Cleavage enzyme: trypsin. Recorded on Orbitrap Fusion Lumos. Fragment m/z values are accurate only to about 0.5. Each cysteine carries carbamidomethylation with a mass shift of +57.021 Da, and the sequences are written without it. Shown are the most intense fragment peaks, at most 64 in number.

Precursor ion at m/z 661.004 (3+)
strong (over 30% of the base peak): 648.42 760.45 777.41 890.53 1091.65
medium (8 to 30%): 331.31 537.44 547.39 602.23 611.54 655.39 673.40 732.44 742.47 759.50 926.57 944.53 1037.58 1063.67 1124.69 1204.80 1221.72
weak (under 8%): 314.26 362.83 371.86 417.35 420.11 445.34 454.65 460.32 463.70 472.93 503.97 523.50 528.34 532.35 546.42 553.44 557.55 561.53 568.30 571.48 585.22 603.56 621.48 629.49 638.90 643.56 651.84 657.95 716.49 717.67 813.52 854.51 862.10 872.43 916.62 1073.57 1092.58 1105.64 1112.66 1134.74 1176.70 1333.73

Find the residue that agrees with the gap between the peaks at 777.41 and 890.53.
The gap equals 113.12 and corresponds to leucine or isoleucine (L/I), which has a residue mass of 113.08.

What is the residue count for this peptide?
Its length is 19 residues.

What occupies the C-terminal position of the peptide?
R = arginine.

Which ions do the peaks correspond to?
mz,ion
331.31,y3 +GVR
460.32,y4 +E
547.39,y5 +S
648.42,y6 +T
777.41,y7 +E
890.53,y8 +I
1037.58,y9 +F
1124.69,y10 +S
1221.72,y11 +P
611.54,y11 2+
673.40,b7
760.45,b8 +S
944.53,b10 +PS
472.93,b10 2+
1091.65,b11 +F
546.42,b11 2+
1204.80,b12 +I
1333.73,b13 +E
854.51,b17 2+
314.26,y3-NH3
759.50,y7-H2O
872.43,y8-H2O
742.47,b8-H2O
926.57,b10-H2O
1073.57,b11-H2O
537.44,b11-H2O 2+
732.44,a8
1063.67,a11
1092.58,b11 13C

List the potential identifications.
1. LRSASGTSPSFIETSEGVR	0.99